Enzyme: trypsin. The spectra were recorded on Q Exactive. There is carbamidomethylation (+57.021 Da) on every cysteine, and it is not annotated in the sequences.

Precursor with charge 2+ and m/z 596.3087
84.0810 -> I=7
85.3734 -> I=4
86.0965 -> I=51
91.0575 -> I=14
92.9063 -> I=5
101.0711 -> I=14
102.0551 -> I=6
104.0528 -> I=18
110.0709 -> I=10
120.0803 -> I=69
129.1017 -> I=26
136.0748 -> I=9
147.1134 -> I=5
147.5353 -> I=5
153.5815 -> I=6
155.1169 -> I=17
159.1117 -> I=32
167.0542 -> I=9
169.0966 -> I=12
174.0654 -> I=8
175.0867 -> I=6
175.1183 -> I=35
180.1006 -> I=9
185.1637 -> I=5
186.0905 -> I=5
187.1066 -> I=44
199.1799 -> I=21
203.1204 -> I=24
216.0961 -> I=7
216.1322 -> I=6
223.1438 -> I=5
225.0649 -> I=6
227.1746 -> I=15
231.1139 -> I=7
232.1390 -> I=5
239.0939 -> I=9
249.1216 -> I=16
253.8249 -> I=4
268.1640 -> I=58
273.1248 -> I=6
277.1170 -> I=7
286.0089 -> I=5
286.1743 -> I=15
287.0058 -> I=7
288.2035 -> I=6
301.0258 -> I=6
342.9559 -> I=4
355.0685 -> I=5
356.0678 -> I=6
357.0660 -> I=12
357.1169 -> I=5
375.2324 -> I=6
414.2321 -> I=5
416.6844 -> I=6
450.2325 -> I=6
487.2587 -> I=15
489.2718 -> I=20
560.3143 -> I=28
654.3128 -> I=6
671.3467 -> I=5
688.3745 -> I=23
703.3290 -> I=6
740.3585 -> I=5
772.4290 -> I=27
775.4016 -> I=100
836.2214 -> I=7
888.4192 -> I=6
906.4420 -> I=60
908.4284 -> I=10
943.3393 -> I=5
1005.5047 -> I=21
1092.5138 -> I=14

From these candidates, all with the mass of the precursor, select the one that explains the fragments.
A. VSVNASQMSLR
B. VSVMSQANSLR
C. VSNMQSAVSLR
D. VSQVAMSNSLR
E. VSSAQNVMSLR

VSVMSQANSLR, option B.

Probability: 99%
Marked peaks:
175.12	y1
288.20	y2
375.23	y3
489.27	y4
560.31	y5
688.37	y6
775.40	y7
906.44	y8
1005.50	y9
187.11	b2
286.17	b3
671.35	y6-NH3
169.10	b2-H2O
268.16	b3-H2O
159.11	a2
203.12	int. VM-CO
216.10	int. SQ
231.11	int. VM
86.10	immonium L/I
101.07	immonium Q
104.05	immonium M